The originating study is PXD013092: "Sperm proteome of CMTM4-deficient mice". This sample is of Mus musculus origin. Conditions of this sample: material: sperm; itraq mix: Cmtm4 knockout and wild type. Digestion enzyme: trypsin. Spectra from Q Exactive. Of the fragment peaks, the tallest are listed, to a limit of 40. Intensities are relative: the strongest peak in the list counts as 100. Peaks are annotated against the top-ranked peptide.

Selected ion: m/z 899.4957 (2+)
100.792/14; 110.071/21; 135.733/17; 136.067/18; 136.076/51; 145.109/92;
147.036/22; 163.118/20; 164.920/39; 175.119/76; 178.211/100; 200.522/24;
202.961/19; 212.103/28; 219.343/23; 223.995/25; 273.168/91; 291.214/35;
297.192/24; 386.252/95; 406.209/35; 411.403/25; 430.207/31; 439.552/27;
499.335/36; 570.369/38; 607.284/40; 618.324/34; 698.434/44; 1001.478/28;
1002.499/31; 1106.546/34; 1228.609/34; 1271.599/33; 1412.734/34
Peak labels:
y1 +R	175.119
y8	1001.478
y10 +QV	1228.609
y12 +IA	1412.734
b1 +[iTRAQ4plex]-Q	273.168
b2 +L	386.252
b3 +I	499.335
b4 +A	570.369
b5 +Q	698.434
immonium Y	136.076
intact tag	145.109
ID: [iTRAQ4plex]-QLIAQVMLYSQGFR
Match probability: 99%
Share of listed intensity explained: 46%
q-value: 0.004
Source protein: Cytoplasmic dynein 1 heavy chain 1 (Dync1h1, Q9JHU4)
Precursor neutral mass: 1796.977 Da
Residues the ladder does not order: M7-F13